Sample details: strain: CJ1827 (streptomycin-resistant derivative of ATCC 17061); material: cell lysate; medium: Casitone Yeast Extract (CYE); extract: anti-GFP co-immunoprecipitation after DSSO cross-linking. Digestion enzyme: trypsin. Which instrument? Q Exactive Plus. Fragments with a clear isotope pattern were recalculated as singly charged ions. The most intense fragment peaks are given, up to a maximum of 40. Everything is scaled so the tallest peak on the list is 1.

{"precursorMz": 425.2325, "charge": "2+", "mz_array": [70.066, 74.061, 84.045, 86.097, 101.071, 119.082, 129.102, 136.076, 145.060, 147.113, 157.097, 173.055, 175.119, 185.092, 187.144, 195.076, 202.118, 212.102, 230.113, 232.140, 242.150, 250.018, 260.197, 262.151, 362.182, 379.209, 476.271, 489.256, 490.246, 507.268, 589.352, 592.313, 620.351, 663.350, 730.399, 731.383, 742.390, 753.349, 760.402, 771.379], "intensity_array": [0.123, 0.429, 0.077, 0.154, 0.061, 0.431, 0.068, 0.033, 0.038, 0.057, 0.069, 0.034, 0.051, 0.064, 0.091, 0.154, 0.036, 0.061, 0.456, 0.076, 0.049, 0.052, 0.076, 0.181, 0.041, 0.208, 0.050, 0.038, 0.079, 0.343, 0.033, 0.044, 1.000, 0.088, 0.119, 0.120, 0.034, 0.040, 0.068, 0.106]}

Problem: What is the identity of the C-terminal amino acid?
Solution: The residue is arginine (R).

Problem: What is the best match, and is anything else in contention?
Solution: TQLQFGR
Certainty: 0.99

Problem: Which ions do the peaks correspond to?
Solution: 74.061 a_1, 84.045 imm(Q-NH3), 86.097 imm(L/I), 101.071 imm(Q), 175.119 y_1, 202.118 a_2, 212.102 b_2-H2O, 230.113 b_2, 232.140 y_2, 242.150 internal QL, 362.182 y_3-NH3, 379.209 y_3, 489.256 y_4-H2O, 490.246 y_4-NH3, 507.268 y_4, 620.351 y_5, 731.383 y_6-NH3

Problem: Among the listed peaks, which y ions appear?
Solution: y1, y2, y3, y4 and y5.

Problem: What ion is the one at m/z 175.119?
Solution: The signal at m/z 175.119 corresponds to y_1, namely the last residue (R), charge 1+.